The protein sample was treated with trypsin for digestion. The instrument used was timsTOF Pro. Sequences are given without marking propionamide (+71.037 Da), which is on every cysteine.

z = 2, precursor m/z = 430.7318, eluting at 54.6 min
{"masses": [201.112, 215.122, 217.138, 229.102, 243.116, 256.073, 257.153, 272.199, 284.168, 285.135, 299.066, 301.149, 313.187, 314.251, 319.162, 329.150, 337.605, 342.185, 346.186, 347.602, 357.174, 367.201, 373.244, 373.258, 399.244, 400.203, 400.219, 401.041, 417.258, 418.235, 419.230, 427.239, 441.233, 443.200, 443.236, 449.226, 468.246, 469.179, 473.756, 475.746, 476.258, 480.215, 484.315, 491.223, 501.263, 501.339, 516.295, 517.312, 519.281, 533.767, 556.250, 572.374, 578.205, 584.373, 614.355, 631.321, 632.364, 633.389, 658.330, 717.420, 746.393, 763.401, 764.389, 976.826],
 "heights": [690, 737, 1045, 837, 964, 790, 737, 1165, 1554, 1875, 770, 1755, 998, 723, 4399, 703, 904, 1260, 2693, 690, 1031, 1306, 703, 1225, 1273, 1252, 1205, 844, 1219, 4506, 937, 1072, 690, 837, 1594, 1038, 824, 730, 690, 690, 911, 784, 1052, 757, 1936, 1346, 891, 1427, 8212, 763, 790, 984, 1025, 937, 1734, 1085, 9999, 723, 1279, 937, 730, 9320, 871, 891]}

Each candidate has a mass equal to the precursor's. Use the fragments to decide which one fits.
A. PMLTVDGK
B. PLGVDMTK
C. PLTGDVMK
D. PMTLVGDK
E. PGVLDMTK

A fits best. Matched b and y ions stand at 8 for A, 1 for B, 1 for C, 6 for D and 1 for E.

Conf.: confident
Interpreted peaks: 229.102 [b2]; 301.149 [y3-H2O]; 319.162 [y3]; 342.185 [b3]; 400.219 [y4-H2O]; 418.235 [y4]; 443.236 [b4]; 501.263 [y5-H2O]; 519.281 [y5]; 614.355 [y6-H2O]; 632.364 [y6]; 746.393 [y7-NH3]; 763.401 [y7]